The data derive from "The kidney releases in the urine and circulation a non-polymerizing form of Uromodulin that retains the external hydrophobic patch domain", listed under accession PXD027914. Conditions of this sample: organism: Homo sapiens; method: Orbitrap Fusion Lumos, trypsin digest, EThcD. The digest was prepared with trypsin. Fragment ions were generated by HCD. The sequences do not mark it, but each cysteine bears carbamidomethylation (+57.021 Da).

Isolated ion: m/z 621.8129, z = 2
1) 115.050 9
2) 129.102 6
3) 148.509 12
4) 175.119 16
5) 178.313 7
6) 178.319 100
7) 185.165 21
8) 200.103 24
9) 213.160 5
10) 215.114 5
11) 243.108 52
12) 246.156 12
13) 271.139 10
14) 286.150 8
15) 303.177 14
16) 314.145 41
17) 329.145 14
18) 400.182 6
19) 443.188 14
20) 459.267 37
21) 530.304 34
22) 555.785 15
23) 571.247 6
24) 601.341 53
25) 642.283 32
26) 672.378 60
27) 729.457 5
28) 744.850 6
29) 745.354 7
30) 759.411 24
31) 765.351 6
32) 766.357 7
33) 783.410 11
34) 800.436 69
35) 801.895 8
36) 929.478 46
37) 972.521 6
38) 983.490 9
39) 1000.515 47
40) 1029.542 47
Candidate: (carb)-AQAEQAAAGVQR
Match confidence: fairly high
Mods: carbamylation on the N-terminus
Formula: C49H83N19O19
Error: -0.0 ppm
Explained intensity: 69%
Cleavages seen: 10 of 11
Peak identities:
y1 +R 175.12
y2 +Q 303.18
y4 +GV 459.27
y5 +A 530.30
y6 +A 601.34
y7 +A 672.38
y8 +Q 800.44
y9 +E 929.48
y10 +A 1000.52
b1 +(carb)-A 115.05
b2 +Q 243.11
b3 +A 314.15
b4 +E 443.19
b5 +Q 571.25
b6 +A 642.28
y8-NH3 783.41
y10-NH3 983.49
y11-H2O^2 555.79
a2 215.11
a3 286.15
int. QA 200.10
int. QAA 271.14
int. QAE 329.15
int. AEQA 400.18